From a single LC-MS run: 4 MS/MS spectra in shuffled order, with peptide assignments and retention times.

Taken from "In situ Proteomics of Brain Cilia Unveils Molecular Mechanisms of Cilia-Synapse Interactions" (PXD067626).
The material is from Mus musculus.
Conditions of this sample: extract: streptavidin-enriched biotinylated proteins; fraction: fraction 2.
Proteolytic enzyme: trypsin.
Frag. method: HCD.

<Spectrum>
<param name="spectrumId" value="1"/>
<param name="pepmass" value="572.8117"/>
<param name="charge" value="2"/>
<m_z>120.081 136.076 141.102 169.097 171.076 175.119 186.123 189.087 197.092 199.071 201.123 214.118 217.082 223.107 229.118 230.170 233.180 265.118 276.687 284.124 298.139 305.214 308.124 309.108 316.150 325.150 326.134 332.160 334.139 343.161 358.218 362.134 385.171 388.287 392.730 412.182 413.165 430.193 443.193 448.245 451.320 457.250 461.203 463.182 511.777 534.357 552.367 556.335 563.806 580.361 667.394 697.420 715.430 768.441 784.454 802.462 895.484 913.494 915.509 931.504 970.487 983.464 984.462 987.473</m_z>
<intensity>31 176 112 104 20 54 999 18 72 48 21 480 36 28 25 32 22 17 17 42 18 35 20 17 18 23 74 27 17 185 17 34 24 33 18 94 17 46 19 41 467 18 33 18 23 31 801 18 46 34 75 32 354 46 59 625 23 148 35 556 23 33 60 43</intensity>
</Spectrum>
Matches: {"NVESYTK[TMTpro]": "99%"}
Interpreted peaks: 451.320 (y1) | 552.367 (y2) | 715.430 (y3) | 802.462 (y4) | 931.504 (y5) | 214.118 (b2) | 343.161 (b3) | 430.193 (b4) | 534.357 (y2-H2O) | 697.420 (y3-H2O) | 784.454 (y4-H2O) | 392.730 (y4-H2O++) | 913.494 (y5-H2O) | 457.250 (y5-H2O++) | 197.092 (b2-NH3) | 325.150 (b3-H2O) | 326.134 (b3-NH3) | 412.182 (b4-H2O) | 413.165 (b4-NH3) | 186.123 (a2) | 563.806 (parent-H2O++) | 189.087 (int(ES-CO)) | 199.071 (int(ES-H2O)) | 201.123 (int(VE-CO)) | 217.082 (int(ES)) | 229.118 (int(VE)) | 265.118 (int(YT)) | 298.139 (int(VES-H2O)) | 316.150 (int(VES)) | 136.076 (Imm-Y) | 305.214 (whole tag)
RT (min): 17.3

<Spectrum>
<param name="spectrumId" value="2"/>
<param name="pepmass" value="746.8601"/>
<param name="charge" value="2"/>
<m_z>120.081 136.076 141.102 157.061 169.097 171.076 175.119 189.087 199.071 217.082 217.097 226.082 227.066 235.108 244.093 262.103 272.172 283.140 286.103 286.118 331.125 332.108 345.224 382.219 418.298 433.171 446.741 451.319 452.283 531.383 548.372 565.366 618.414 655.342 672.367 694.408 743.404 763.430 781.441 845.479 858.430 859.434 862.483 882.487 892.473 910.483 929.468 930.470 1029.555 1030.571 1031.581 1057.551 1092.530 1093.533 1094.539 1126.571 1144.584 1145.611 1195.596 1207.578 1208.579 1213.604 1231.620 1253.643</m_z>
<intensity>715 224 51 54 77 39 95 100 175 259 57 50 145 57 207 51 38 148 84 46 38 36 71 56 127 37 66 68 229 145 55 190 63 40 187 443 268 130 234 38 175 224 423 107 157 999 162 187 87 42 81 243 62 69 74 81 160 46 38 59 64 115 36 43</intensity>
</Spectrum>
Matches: {"[TMTpro]-FLESEFSSEN": "99%"}
Interpreted peaks: 262.103 (y2) | 452.283 (b1) | 565.366 (b2) | 694.408 (b3) | 781.441 (b4) | 910.483 (b5) | 1057.551 (b6) | 1144.584 (b7) | 1231.620 (b8) | 244.093 (y2-H2O) | 331.125 (y3-H2O) | 332.108 (y3-NH3) | 763.430 (b4-H2O) | 892.473 (b5-H2O) | 1126.571 (b7-H2O) | 1213.604 (b8-H2O) | 882.487 (a5) | 1029.555 (a6) | 189.087 (int(ES-CO)) | 199.071 (int(ES-H2O)) | 217.082 (int(ES)) | 217.097 (int(FS-H2O)) | 235.108 (int(FS)) | 120.081 (Imm-F)
RT (min): 70.9

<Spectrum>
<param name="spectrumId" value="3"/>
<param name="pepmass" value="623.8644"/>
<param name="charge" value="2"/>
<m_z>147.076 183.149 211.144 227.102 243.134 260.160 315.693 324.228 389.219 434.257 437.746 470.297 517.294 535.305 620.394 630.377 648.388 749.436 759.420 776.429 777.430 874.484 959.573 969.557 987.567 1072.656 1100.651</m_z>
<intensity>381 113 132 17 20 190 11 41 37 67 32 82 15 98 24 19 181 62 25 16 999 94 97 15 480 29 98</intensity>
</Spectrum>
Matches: {"[TMTpro]-ETLEPLIQ": "99%"}
Interpreted peaks: 147.076 (y1) | 260.160 (y2) | 470.297 (y4) | 434.257 (b1) | 535.305 (b2) | 648.388 (b3) | 777.430 (b4) | 874.484 (b5) | 987.567 (b6) | 1100.651 (b7) | 243.134 (y2-NH3) | 517.294 (b2-H2O) | 630.377 (b3-H2O) | 759.420 (b4-H2O) | 969.557 (b6-H2O) | 620.394 (a3) | 749.436 (a4) | 959.573 (a6) | 1072.656 (a7) | 183.149 (int(PL-CO)) | 211.144 (int(PL)) | 227.102 (int(EP)) | 324.228 (int(PLI))
RT (min): 68.9

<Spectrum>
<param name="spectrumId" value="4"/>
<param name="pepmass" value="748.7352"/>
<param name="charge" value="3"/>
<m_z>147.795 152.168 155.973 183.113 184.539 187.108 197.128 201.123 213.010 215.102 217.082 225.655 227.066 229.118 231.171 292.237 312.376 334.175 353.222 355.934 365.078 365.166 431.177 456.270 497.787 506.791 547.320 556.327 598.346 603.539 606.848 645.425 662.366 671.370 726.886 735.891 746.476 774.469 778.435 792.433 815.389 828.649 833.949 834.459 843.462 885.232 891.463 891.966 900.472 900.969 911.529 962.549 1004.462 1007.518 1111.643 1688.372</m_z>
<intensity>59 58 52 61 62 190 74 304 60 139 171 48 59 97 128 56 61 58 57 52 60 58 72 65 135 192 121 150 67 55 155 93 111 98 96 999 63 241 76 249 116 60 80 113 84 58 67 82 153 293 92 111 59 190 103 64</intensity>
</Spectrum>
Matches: {"[TMTpro]-LQVEHTVTEEITDVDLV": "99%"}
Interpreted peaks: 231.171 (y2) | 645.425 (b3) | 774.469 (b4) | 911.529 (b5) | 456.270 (b5++) | 506.791 (b6++) | 1111.643 (b7) | 556.327 (b7++) | 606.848 (b8++) | 671.370 (b9++) | 735.891 (b10++) | 792.433 (b11++) | 900.472 (b13++) | 1007.518 (b15++) | 497.787 (b6-H2O++) | 547.320 (b7-H2O++) | 662.366 (b9-H2O++) | 726.886 (b10-H2O++) | 833.949 (b12-H2O++) | 891.463 (b13-H2O++) | 746.476 (a4) | 183.113 (int(TV-H2O)) | 187.108 (int(DV-CO)) | 201.123 (int(TV)) | 215.102 (int(DV)) | 217.082 (int(TD)) | 229.118 (int(VE)) | 431.177 (int(TDVD)) | 891.966 (b13-H2O++ M+1) | 900.969 (b13++ M+1)
RT (min): 79.5